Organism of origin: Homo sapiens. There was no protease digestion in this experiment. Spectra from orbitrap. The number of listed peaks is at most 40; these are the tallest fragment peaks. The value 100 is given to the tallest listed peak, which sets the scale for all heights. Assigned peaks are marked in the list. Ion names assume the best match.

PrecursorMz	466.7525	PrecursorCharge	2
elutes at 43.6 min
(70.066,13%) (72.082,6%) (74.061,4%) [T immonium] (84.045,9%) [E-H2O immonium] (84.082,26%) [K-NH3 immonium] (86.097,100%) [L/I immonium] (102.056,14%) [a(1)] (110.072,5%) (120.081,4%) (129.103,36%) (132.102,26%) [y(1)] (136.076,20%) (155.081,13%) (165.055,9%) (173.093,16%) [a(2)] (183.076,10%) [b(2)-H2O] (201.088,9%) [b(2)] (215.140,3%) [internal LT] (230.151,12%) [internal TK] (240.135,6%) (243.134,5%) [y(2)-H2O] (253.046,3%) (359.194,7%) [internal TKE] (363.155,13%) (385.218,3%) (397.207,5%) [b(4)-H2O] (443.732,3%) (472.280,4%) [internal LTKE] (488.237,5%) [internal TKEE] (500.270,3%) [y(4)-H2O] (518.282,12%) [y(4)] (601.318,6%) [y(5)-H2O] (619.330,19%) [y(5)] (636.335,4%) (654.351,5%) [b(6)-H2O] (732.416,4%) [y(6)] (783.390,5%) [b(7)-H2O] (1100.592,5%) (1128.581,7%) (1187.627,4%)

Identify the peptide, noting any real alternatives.
EALTKEEL, probability 99%

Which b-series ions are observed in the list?
b2.

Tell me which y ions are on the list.
y1, y4, y5 and y6.

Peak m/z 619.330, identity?
The m/z 619.330 peak is y(5), meaning the last 5 residues (TKEEL), charge 1+.